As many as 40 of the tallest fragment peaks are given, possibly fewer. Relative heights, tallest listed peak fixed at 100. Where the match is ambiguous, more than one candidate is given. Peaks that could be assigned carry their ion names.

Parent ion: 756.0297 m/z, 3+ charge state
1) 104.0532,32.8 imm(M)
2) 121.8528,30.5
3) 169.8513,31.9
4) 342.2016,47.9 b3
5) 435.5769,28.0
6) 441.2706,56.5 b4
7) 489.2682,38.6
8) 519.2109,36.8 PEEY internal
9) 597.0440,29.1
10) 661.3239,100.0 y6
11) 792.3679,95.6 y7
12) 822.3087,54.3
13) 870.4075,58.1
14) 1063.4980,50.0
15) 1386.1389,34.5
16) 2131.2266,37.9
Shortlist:
#1 LEVVIPEEYMGDVMGDINSR: 90%
Mods: none; Molecular formula: C97H156N24O34S2; Calculated mass: 2265.0657 Da; Mass error: +0.7 ppm; Backbone bonds with an ion: 4 of 19; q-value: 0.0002; Precursor neutral mass: 2265.067 Da; Order not fixed by the main ion series: L1-V3, I5-V13, G15-R20

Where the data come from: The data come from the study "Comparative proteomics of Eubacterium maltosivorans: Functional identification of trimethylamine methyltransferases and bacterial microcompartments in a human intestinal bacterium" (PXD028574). Source organism: Eubacterium maltosivorans. Enzymatic digestion was performed using trypsin. Acquisition details: instrument Orbitrap Exploris 480, fragmentation HCD.